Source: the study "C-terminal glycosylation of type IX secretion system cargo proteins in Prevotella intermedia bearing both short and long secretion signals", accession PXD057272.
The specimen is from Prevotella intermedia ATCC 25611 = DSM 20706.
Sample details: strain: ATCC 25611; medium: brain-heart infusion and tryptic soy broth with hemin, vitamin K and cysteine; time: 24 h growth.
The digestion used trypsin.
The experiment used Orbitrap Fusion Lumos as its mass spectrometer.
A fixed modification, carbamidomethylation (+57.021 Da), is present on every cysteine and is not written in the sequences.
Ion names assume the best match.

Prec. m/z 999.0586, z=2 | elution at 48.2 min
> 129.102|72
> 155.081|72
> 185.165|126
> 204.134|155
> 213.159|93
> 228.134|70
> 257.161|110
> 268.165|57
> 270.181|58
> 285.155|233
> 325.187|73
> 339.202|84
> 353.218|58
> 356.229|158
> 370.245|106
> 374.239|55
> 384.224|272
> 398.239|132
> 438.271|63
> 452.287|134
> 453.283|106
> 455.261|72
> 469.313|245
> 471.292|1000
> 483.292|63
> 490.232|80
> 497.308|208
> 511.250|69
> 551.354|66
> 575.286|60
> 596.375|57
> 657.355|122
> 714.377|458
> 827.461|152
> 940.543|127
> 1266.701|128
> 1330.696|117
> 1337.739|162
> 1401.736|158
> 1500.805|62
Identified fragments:
y2 +GK	204.134
y4 +GI	374.239
y5 +P	471.292
y7 +GE	657.355
y8 +G	714.377
y9 +I	827.461
y10 +L	940.543
y14	1330.696
y15 +A	1401.736
y16 +V	1500.805
b2 +VL	213.159
b3 +G	270.181
b5 +GG	384.224
b6 +L	497.308
b7 +V	596.375
y1-H2O	129.102
y4-H2O	356.229
y14-CH4SO	1266.701
y15-CH4SO	1337.739
a2	185.165
a6	469.313
int PG	155.081
int LGG	228.134
int PGI	268.165
int LGGG	285.155
int PGIG	325.187
Best match: VLGGGLVAGSM(+15.99)VLIGGEPGIGK (99%)
Mods: oxidation on M11; Formula: C88H153N23O27S; Calculated monoisotopic mass: 1996.1027 Da; Precursor error: -0.0 ppm; Intensity explained: 79%; Cleavages seen: 13 of 21; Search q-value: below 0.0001; Taxon: Prevotella intermedia; Measured neutral mass: 1996.103 Da; Stretches of unproven order: V1-L2, G9-V12, G16-E17, G19-I20, G21-K22